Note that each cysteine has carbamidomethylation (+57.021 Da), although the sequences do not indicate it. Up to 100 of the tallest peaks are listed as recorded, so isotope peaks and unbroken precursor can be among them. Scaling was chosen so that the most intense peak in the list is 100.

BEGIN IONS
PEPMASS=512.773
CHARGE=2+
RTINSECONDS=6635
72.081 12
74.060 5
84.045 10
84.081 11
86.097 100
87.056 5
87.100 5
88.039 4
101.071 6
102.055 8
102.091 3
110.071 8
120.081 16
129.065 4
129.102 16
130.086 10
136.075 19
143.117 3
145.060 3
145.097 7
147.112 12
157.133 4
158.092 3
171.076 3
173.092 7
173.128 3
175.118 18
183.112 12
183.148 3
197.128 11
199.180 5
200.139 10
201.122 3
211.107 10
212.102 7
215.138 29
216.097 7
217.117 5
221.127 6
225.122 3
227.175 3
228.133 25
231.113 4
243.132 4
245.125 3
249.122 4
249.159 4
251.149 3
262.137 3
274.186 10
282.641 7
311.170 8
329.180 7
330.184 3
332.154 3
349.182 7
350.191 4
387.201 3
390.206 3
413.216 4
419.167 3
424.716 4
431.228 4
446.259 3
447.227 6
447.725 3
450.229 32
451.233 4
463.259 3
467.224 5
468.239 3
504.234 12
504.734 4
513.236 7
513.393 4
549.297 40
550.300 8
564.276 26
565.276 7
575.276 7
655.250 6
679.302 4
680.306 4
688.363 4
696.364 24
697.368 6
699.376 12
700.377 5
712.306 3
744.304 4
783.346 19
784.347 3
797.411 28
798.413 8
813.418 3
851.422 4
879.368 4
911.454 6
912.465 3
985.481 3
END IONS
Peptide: LNTFVTSSR 0.99
Mods: none; Molecular formula: C44H73N13O15; Calculated mass: 1023.5349 Da; Matched intensity: 52%; Source protein: Ribosomal protein L26 (rpl26, Q7SXA1); Location: 3-11; Taxon: Danio rerio; Order taken from the database: none
Peak identities:
* 175.118 = y1
* 349.182 = y3
* 450.229 = y4
* 549.297 = y5
* 696.364 = y6
* 797.411 = y7
* 911.454 = y8
* 228.133 = b2
* 329.180 = b3
* 158.092 = y1-NH3
* 245.125 = y2-NH3
* 332.154 = y3-NH3
* 390.206 = y7-H2O++
* 447.227 = y8-H2O++
* 211.107 = b2-NH3
* 311.170 = b3-H2O
* 200.139 = a2
* 173.128 = internal VT-CO
* 183.112 = internal VT-H2O
* 201.122 = internal VT
* 216.097 = internal NT
* 221.127 = internal TF-CO
* 231.113 = internal TF-H2O
* 249.122 = internal TF
* 72.081 = V immonium
* 74.060 = T immonium
* 86.097 = L/I immonium
* 87.056 = N immonium
* 120.081 = F immonium
* 87.100 = L/I immonium 13C
* 330.184 = b3 13C
* 447.725 = y8-H2O++ 13C
* 451.233 = y4 13C
* 550.300 = y5 13C
* 697.368 = y6 13C
* 798.413 = y7 13C
* 912.465 = y8 13C
Further peaks fit a co-eluting peptide: DRM[Oxidation]PGNGLDPYER, 3+, precursor 512.57. Ions: b3 419.167, y3 467.224, y4 564.276, y5 679.302, b7 744.304

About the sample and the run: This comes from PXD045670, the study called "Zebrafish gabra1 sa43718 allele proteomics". Sample source (organism): Danio rerio. Sample conditions: material: whole brain homogenate. Proteins were cut into peptides with trypsin. These spectra were measured on Q Exactive.